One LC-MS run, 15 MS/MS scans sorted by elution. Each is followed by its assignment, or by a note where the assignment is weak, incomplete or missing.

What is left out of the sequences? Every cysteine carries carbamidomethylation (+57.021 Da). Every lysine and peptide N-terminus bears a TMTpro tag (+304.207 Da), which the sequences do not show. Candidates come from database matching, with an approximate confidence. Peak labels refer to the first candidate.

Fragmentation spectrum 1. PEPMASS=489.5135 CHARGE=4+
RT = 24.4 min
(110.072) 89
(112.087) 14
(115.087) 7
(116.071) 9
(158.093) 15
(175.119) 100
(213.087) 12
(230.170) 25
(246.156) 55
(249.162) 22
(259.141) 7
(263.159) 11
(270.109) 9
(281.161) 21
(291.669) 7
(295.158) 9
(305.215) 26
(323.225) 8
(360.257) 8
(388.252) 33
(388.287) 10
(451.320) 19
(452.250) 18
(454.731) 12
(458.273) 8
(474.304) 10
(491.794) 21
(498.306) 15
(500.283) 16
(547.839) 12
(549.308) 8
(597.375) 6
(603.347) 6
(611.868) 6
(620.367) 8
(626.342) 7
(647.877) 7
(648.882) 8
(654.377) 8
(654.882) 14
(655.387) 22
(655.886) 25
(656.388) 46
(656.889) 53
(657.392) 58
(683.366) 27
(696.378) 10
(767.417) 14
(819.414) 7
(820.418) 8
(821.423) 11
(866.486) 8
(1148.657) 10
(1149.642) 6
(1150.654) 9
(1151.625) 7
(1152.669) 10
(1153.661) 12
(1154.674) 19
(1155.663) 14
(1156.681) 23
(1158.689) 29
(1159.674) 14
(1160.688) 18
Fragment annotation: [(175.12, "y1 +R"), (500.28, "y4 +PLD"), (656.39, "y5 +R"), (491.79, "y9^2+"), (549.31, "y10^2+ +D"), (626.34, "y12^2+ +GP"), (683.37, "y14^2+ +GG"), (452.25, "b1 +M(ox)"), (295.16, "b2^2+ +H"), (158.09, "y1-NH3"), (696.38, "y6-NH3"), (767.42, "y7-NH3"), (866.49, "y8-NH3"), (270.11, "internal-GPD"), (110.07, "Imm-H"), (112.09, "Imm-R-NH3"), (305.22, "tag ion"), (657.39, "y5 M+1")]
Top hit: M(ox)HGGGPDVVAGRPLDR picked at isotope +1
How sure: 0.99
Competing matches: none found
Chemical formula: C76[13C]7H137N25[15N]2O25S

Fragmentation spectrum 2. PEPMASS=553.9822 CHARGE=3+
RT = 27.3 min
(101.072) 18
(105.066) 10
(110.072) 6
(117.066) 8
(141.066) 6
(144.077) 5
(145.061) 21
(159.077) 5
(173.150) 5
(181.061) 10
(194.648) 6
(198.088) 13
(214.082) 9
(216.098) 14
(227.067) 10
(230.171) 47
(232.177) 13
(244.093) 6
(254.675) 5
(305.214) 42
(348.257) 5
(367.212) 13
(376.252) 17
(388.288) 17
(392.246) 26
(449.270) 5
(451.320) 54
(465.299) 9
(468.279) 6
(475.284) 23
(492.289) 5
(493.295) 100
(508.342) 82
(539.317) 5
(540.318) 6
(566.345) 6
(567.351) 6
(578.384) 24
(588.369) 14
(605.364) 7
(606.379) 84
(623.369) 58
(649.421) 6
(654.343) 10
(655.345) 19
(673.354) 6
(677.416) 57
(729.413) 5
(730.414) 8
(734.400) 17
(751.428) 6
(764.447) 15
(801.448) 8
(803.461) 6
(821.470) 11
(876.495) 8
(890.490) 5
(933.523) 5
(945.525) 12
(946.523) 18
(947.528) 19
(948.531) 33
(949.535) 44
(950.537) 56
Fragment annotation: [(451.32, "y1 +K"), (508.34, "y2 +G"), (254.68, "y2^2+"), (623.37, "y3 +D"), (751.43, "y4 +Q"), (392.25, "b1 +S"), (493.30, "b2 +T"), (606.38, "b3 +I"), (677.42, "b4 +A"), (764.45, "b5 +S"), (821.47, "b6 +G"), (605.36, "y3-H2O"), (734.40, "y4-NH3"), (367.21, "y4-H2O^2+"), (475.28, "b2-H2O"), (588.37, "b3-H2O"), (803.46, "b6-H2O"), (890.49, "b7-H2O"), (465.30, "a2"), (578.38, "a3"), (649.42, "a4"), (117.07, "internal-SG-CO"), (141.07, "internal-AS-H2O"), (145.06, "internal-SG"), (159.08, "internal-AS"), (198.09, "internal-SQ-H2O"), (216.10, "internal-SQ"), (244.09, "internal-QD"), (101.07, "Imm-Q"), (305.21, "tag ion")]
Top hit: STIASGSQDGK picked at isotope +1
How sure: 0.99
Competing matches: none found
Chemical formula: C57[13C]14H121N15[15N]4O25

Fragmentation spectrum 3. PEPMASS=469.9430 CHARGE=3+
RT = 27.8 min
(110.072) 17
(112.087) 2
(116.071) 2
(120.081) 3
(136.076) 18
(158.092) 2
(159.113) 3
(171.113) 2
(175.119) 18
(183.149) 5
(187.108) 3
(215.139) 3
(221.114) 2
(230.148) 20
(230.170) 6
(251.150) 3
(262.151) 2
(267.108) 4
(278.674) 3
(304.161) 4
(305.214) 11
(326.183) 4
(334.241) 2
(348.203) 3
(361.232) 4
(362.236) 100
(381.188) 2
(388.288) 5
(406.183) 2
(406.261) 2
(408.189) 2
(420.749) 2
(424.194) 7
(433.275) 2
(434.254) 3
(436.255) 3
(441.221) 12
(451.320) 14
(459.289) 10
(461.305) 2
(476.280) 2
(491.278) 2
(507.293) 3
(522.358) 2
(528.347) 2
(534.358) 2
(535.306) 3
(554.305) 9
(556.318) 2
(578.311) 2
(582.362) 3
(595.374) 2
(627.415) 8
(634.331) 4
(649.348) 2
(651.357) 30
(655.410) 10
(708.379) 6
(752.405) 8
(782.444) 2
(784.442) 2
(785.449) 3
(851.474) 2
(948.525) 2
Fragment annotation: [(175.12, "y1 +R"), (304.16, "y2 +E"), (441.22, "y3 +H"), (221.11, "y3^2+"), (554.31, "y4 +L"), (651.36, "y5 +P"), (326.18, "y5^2+"), (752.41, "y6 +T"), (851.47, "y7 +V"), (948.53, "y8 +P"), (362.24, "b1 +G"), (459.29, "b2 +P"), (655.41, "b4 +PV"), (158.09, "y1-NH3"), (424.19, "y3-NH3"), (634.33, "y5-NH3"), (334.24, "a1"), (528.35, "a3"), (627.42, "a4"), (251.15, "internal-LH"), (267.11, "internal-HE"), (348.20, "internal-PLH"), (110.07, "Imm-H"), (112.09, "Imm-R-NH3"), (305.21, "tag ion")]
Top hit: GPPVTPLHER picked at isotope +1
How sure: 0.99
Competing matches: none found
Chemical formula: C57[13C]7H104N16[15N]2O17

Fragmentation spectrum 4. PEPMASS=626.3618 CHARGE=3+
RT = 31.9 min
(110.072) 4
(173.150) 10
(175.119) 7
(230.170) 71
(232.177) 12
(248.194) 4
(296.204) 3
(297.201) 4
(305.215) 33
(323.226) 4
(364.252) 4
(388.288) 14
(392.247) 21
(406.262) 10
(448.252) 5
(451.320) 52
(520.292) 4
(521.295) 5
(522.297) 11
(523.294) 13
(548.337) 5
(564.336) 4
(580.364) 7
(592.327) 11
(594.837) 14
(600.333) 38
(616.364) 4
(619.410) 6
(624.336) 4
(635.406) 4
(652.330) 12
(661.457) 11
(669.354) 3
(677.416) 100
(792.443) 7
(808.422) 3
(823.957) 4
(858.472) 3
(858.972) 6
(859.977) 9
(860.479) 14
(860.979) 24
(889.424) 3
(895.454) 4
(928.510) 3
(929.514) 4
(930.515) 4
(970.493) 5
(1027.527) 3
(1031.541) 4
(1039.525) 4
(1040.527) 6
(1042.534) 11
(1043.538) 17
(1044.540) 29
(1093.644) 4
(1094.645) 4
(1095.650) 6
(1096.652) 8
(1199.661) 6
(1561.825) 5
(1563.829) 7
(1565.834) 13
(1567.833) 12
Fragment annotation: [(451.32, "y1 +K"), (580.36, "y2 +E"), (677.42, "y3 +P"), (792.44, "y4 +D"), (392.25, "b1 +S"), (652.33, "b3 +ME"), (1199.66, "b5 +KD"), (600.33, "b5^2+"), (364.25, "a1"), (624.34, "a3"), (808.42, "internal-MEKD"), (305.22, "tag ion")]
Top hit: SMEKDPEK picked at isotope +1
How sure: 0.99
Competing matches: none found
Chemical formula: C63[13C]21H141N13[15N]6O25S

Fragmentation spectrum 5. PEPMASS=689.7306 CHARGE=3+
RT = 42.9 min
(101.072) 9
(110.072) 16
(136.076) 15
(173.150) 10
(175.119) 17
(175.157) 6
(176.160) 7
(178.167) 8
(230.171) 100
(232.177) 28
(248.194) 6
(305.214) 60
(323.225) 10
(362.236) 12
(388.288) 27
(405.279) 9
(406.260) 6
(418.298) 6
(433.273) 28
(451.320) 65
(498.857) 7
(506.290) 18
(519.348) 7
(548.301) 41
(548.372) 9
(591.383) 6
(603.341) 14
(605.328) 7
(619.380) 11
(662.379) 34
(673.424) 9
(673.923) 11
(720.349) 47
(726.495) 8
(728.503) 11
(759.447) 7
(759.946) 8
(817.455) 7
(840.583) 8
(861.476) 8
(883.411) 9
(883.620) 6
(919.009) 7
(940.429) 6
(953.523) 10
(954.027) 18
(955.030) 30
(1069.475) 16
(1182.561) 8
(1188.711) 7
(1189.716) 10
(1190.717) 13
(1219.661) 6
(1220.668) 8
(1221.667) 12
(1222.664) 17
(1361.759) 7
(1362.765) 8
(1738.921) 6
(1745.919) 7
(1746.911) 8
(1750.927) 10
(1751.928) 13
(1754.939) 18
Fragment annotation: [(451.32, "y1 +K"), (883.62, "y2 +K"), (498.86, "y3^2+ +L"), (673.42, "y6^2+ +YGE"), (759.45, "y8^2+ +GD"), (433.27, "b1 +Q"), (548.30, "b2 +D"), (605.33, "b3 +G"), (720.35, "b4 +D"), (883.41, "b5 +Y"), (940.43, "b6 +G"), (1069.48, "b7 +E"), (1182.56, "b8 +L"), (405.28, "a1"), (101.07, "Imm-Q"), (136.08, "Imm-Y"), (305.21, "tag ion"), (673.92, "y6^2+ M+1"), (759.95, "y8^2+ M+1")]
Top hit: QDGDYGELKK picked at isotope +2
How sure: 0.99
Competing matches: none found
Chemical formula: C73[13C]21H152N16[15N]6O28

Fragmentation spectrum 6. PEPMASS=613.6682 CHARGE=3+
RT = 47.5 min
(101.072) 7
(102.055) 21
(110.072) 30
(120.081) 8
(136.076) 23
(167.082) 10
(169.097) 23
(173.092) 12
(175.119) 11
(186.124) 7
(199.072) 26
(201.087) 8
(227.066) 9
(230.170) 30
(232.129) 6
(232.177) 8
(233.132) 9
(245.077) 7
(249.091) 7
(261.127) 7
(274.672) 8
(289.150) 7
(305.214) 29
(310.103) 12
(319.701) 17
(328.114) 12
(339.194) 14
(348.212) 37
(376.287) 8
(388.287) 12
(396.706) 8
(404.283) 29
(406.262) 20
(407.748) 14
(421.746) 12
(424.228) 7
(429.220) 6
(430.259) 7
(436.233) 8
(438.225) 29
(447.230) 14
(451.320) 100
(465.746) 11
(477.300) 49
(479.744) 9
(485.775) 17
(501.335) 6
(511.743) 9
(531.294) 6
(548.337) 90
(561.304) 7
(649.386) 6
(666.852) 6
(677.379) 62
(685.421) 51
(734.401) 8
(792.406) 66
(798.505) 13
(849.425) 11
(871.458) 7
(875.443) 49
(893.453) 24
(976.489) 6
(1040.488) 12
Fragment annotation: [(451.32, "y1 +K"), (685.42, "y3 +AY"), (798.51, "y4 +I"), (406.26, "b1 +T"), (477.30, "b2 +A"), (548.34, "b3 +A"), (677.38, "b4 +E"), (792.41, "b5 +D"), (893.45, "b6 +T"), (1040.49, "b7 +M(ox)"), (875.44, "b6-H2O"), (976.49, "b7-CH4SO"), (649.39, "a4"), (173.09, "internal-AE-CO"), (201.09, "internal-AE"), (227.07, "internal-ED-H2O"), (233.13, "internal-M(ox)I-CO"), (245.08, "internal-ED"), (249.09, "internal-TM(ox)"), (261.13, "internal-M(ox)I"), (102.06, "Imm-E"), (136.08, "Imm-Y"), (305.21, "tag ion")]
Top hit: TAAEDTM(ox)IAYK picked at isotope +1
How sure: 0.60
Competing matches: TAAEDTM(ox)LAYK picked at isotope +1 - 0.35

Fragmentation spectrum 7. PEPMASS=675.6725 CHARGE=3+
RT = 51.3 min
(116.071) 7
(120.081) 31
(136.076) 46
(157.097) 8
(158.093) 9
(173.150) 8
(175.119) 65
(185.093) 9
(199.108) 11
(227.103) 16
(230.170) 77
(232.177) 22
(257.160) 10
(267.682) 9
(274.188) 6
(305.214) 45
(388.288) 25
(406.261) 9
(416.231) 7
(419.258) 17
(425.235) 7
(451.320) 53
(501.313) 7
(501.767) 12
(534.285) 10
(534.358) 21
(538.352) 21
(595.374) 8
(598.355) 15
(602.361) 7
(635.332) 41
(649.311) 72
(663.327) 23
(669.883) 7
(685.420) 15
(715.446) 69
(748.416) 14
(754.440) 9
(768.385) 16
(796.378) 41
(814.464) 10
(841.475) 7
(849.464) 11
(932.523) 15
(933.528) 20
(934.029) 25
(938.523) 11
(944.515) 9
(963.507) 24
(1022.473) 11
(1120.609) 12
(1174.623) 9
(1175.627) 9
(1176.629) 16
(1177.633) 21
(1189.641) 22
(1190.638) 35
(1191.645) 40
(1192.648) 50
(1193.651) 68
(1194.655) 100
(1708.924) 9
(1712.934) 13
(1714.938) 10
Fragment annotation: [(451.32, "y1 +K"), (598.36, "y2 +M(ox)"), (501.77, "y6^2+"), (419.26, "b1 +N"), (534.29, "b2 +D"), (649.31, "b3 +D"), (796.38, "b4 +F"), (1022.47, "b6 +PE"), (534.36, "y2-CH4SO"), (754.44, "y4-CH4SO"), (841.48, "y5-CH4SO"), (938.52, "y6-CH4SO"), (768.39, "a4"), (120.08, "Imm-F"), (136.08, "Imm-Y"), (305.21, "tag ion")]
Top hit: NDDFPEPSGYM(ox)K picked at isotope +1
How sure: 0.99
Competing matches: none found
Chemical formula: C77[13C]14H136N16[15N]4O29S

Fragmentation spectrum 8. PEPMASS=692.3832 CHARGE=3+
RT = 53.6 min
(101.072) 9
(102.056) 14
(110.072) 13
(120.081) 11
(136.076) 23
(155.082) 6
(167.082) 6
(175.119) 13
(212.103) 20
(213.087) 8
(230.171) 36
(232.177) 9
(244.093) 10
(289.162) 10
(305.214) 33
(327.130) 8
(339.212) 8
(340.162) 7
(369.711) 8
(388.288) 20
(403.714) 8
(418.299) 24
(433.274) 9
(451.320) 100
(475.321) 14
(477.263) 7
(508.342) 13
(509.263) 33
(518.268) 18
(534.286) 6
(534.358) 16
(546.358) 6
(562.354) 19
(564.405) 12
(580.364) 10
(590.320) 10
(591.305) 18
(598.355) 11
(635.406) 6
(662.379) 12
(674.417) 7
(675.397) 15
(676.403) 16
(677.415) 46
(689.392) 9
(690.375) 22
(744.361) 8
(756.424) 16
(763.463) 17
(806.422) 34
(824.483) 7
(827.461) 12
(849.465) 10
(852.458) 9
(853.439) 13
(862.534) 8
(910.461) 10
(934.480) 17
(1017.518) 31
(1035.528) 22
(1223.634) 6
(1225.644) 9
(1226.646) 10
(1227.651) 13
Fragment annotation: [(451.32, "y1 +K"), (598.36, "y2 +M(ox)"), (756.42, "y4 +GT"), (827.46, "y5 +A"), (418.30, "b1 +L"), (475.32, "b2 +G"), (562.35, "b3 +S"), (806.42, "b5 +ED"), (934.48, "b6 +Q"), (1035.53, "b7 +T"), (635.41, "y3-CH4SO"), (369.71, "y4-H2O^2+"), (763.46, "y5-CH4SO"), (862.53, "y6-CH4SO"), (1017.52, "b7-H2O"), (534.36, "a3"), (101.07, "Imm-Q"), (102.06, "Imm-E"), (305.21, "tag ion")]
Top hit: LGSEDQTIVAGTM(ox)K picked at isotope +1
How sure: 0.99
Competing matches: none found
Chemical formula: C76[13C]14H154N18[15N]4O30S

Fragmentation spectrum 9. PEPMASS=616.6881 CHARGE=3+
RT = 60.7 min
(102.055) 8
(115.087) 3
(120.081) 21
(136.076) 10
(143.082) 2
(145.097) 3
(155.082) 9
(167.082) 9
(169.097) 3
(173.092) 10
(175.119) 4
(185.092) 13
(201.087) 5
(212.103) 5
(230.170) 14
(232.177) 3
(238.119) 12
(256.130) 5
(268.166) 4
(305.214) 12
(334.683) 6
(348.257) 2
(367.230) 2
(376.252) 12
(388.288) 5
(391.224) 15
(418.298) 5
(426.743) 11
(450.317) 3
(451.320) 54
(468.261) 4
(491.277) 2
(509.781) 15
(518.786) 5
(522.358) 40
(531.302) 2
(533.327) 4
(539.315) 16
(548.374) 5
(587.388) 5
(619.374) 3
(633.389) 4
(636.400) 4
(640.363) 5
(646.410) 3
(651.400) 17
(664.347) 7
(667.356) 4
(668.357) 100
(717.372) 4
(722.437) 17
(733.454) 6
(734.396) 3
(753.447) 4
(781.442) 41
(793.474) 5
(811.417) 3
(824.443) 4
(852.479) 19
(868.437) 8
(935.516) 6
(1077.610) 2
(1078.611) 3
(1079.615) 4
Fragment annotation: [(451.32, "y1 +K"), (522.36, "y2 +A"), (651.40, "y3 +E"), (722.44, "y4 +A"), (793.47, "y5 +A"), (376.25, "b1 +A"), (539.32, "b2 +Y"), (668.36, "b3 +E"), (781.44, "b4 +I"), (852.48, "b5 +A"), (633.39, "y3-H2O"), (935.52, "b6-H2O"), (348.26, "a1"), (640.36, "a3"), (753.45, "a4"), (115.09, "internal-AA-CO"), (143.08, "internal-AA"), (145.10, "internal-AT-CO"), (155.08, "internal-AT-H2O"), (173.09, "internal-AT"), (201.09, "internal-AE"), (102.06, "Imm-E"), (136.08, "Imm-Y"), (305.21, "tag ion")]
Top hit: AYEIATTAAEAK picked at isotope +1
How sure: 0.99
Competing matches: none found
Chemical formula: C70[13C]14H137N15[15N]4O26

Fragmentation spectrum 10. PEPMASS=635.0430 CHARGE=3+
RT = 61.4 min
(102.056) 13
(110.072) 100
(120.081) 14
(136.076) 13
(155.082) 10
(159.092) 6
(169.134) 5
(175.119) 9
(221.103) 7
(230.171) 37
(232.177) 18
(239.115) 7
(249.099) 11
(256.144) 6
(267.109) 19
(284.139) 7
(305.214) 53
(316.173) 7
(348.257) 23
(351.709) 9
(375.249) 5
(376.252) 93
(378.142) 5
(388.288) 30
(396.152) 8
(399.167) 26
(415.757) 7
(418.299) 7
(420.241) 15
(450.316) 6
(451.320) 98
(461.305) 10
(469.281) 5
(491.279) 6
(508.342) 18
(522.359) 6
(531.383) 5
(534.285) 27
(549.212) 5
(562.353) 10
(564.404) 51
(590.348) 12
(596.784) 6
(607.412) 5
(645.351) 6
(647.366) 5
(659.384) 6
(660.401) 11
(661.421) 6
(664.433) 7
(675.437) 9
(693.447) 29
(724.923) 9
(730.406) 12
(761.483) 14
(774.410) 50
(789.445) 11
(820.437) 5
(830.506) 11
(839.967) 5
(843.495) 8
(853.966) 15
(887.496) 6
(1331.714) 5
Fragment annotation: [(451.32, "y1 +K"), (508.34, "y2 +G"), (607.41, "y3 +V"), (664.43, "y4 +G"), (761.48, "y5 +P"), (420.24, "b1 +N(deam)"), (534.29, "b2 +N"), (730.41, "b4 +PV"), (843.50, "b5 +L"), (102.06, "Imm-E"), (305.21, "tag ion")]
Top hit: N(deam)NPVLIGEPGVGK
How sure: 0.80
Competing matches: N(deam)NPVIIGEPGVGK - 0.15

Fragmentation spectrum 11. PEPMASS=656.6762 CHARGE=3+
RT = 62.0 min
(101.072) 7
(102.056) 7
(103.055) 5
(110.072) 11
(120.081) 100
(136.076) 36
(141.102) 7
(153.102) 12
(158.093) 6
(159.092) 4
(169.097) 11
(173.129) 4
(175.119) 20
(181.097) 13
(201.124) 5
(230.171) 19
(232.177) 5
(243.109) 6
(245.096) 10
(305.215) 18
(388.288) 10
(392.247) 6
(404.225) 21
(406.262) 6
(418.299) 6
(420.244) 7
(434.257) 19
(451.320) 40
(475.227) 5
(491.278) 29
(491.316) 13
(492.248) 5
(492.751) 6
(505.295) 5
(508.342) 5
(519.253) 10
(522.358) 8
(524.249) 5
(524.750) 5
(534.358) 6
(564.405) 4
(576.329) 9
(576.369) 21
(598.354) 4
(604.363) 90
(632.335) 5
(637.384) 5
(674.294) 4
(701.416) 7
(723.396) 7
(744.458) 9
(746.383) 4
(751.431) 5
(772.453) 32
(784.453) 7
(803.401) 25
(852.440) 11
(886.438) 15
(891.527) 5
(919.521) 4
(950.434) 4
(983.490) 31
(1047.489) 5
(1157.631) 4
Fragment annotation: [(175.12, "y1 +R"), (404.23, "y3 +QT"), (519.25, "y4 +D"), (632.34, "y5 +I"), (746.38, "y6 +N"), (803.40, "y7 +G"), (950.43, "y8 +M(ox)"), (1047.49, "y9 +P"), (524.25, "y9^2+"), (434.26, "b1 +E"), (491.28, "b2 +G"), (604.36, "b3 +L"), (701.42, "b4 +P"), (772.45, "b5 +A"), (919.52, "b6 +F"), (158.09, "y1-NH3"), (886.44, "y8-CH4SO"), (983.49, "y9-CH4SO"), (492.25, "y9-CH4SO^2+"), (406.26, "a1"), (576.37, "a3"), (744.46, "a5"), (891.53, "a6"), (141.10, "internal-PA-CO"), (169.10, "internal-PA"), (245.10, "internal-PM(ox)"), (101.07, "Imm-Q"), (102.06, "Imm-E"), (120.08, "Imm-F"), (305.22, "tag ion"), (492.75, "y9-CH4SO^2+ M+1"), (524.75, "y9^2+ M+1")]
Top hit: EGLPAFPM(ox)GNIDQTR picked at isotope +2
How sure: 0.99
Competing matches: none found
Chemical formula: C79[13C]7H137N21[15N]2O27S

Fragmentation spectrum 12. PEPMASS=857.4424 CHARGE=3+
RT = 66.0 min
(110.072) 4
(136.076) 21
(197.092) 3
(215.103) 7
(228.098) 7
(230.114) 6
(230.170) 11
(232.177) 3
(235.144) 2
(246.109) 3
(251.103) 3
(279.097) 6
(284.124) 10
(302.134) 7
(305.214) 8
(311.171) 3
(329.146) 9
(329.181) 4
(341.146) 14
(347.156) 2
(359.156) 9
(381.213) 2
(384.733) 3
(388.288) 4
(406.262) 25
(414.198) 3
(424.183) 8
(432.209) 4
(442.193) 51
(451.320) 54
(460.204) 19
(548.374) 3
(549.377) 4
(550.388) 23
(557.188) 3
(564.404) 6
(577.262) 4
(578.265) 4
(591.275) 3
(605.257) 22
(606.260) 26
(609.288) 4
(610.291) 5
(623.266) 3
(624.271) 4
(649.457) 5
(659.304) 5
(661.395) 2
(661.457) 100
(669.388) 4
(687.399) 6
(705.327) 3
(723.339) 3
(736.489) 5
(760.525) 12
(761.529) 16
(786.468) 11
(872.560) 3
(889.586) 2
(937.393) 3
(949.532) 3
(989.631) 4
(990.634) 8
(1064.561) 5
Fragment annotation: [(451.32, "y1 +K"), (550.39, "y2 +V"), (649.46, "y3 +V"), (736.49, "y4 +S"), (406.26, "b1 +T"), (687.40, "b4 +PPS"), (786.47, "b5 +V"), (949.53, "b6 +Y"), (1064.56, "b7 +D"), (669.39, "b4-H2O"), (228.10, "internal-SGT-H2O"), (246.11, "internal-SGT"), (381.21, "internal-PPSV"), (557.19, "internal-YDYD"), (659.30, "internal-PPSVYD"), (136.08, "Imm-Y"), (305.21, "tag ion")]
Top hit: TPPSVYDYDMDSGTSVVK picked at isotope +1
How sure: 0.99
Competing matches: none found
Chemical formula: C101[13C]14H179N21[15N]4O38S

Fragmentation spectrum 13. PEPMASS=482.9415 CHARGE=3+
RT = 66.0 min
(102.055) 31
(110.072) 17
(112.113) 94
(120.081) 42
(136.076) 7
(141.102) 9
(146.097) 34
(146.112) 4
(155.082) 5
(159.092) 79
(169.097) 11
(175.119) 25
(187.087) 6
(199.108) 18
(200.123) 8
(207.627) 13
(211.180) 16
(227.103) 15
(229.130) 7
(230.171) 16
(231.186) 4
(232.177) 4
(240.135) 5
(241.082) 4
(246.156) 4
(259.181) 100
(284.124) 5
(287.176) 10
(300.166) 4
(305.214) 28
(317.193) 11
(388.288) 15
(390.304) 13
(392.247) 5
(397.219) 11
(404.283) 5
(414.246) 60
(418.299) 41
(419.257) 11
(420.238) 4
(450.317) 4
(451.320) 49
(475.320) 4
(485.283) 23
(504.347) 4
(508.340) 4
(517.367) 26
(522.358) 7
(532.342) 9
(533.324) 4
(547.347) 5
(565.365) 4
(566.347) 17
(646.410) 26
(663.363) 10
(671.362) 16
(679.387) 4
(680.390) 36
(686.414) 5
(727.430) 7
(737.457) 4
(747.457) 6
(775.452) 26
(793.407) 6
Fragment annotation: [(175.12, "y1 +R"), (246.16, "y2 +A"), (317.19, "y3 +A"), (414.25, "y4 +P"), (207.63, "y4^2+"), (485.28, "y5 +A"), (671.36, "y6 +W"), (418.30, "b1 +L"), (517.37, "b2 +V"), (646.41, "b3 +E"), (775.45, "b4 +E"), (229.13, "y2-NH3"), (300.17, "y3-NH3"), (397.22, "y4-NH3"), (390.30, "a1"), (747.46, "a4"), (240.14, "internal-APA"), (102.06, "Imm-E"), (159.09, "Imm-W"), (305.21, "tag ion")]
Top hit: LVEEWAPAAR picked at isotope +1
How sure: 0.99
Competing matches: none found
Chemical formula: C60[13C]7H105N15[15N]2O18

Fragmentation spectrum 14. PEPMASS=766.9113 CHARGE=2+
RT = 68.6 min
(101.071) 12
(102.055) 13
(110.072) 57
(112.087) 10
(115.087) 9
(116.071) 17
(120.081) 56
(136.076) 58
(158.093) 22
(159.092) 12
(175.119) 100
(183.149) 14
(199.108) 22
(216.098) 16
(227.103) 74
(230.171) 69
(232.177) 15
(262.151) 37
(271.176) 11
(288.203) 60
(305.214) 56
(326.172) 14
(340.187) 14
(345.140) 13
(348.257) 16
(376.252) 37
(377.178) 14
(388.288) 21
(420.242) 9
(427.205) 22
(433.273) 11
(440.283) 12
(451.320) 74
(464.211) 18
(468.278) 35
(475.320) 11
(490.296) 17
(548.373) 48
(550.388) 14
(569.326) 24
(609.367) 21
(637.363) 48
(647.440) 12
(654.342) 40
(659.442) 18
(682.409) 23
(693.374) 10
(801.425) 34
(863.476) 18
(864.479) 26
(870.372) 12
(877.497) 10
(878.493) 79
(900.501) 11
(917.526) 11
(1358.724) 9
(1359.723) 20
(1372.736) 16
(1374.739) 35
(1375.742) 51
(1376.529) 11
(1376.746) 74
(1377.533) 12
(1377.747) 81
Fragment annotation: [(175.12, "y1 +R"), (288.20, "y2 +I"), (376.25, "b1 +A"), (654.34, "b3 +YD"), (158.09, "y1-NH3"), (271.18, "y2-NH3"), (348.26, "a1"), (345.14, "internal-SQE"), (101.07, "Imm-Q"), (102.06, "Imm-E"), (112.09, "Imm-R-NH3"), (120.08, "Imm-F"), (136.08, "Imm-Y"), (305.21, "tag ion")]
Top hit: AYDFVSQEIR picked at isotope +1
How sure: 0.99
Competing matches: none found
Chemical formula: C63[13C]7H107N15[15N]2O21

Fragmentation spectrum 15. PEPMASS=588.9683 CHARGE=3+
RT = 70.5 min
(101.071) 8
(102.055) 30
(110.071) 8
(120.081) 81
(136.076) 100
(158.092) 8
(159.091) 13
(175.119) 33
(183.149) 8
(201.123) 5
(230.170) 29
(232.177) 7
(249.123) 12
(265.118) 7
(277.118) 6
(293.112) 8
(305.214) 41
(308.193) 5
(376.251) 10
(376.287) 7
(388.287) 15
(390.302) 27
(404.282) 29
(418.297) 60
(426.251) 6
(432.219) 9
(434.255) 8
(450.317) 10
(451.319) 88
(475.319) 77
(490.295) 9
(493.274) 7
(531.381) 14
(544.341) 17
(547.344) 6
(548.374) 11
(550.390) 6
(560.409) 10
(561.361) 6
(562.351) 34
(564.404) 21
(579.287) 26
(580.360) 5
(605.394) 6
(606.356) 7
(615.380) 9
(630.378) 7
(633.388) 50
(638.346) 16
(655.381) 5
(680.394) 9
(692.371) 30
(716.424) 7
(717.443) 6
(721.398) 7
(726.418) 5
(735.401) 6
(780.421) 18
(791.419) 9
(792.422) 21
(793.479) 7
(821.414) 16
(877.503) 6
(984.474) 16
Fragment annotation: [(175.12, "y1 +R"), (432.22, "y3 +QE"), (579.29, "y4 +F"), (692.37, "y5 +L"), (821.41, "y6 +E"), (984.47, "y7 +Y"), (418.30, "b1 +I"), (475.32, "b2 +G"), (562.35, "b3 +S"), (633.39, "b4 +A"), (780.42, "b5 +M(ox)"), (158.09, "y1-NH3"), (544.34, "b3-H2O"), (615.38, "b4-H2O"), (716.42, "b5-CH4SO"), (390.30, "a1"), (605.39, "a4"), (265.12, "internal-YE-CO"), (293.11, "internal-YE"), (101.07, "Imm-Q"), (102.06, "Imm-E"), (120.08, "Imm-F"), (136.08, "Imm-Y"), (305.21, "tag ion")]
Top hit: IGSAM(ox)YELFQER picked at isotope +1
How sure: 0.99
Competing matches: none found
Chemical formula: C72[13C]7H123N17[15N]2O24S

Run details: The specimen is from Arabidopsis thaliana. Conditions of this sample: material: seedlings; medium: MS solid medium. The peptides result from digestion with trypsin. Which instrument and fragmentation? Q Exactive HF and HCD.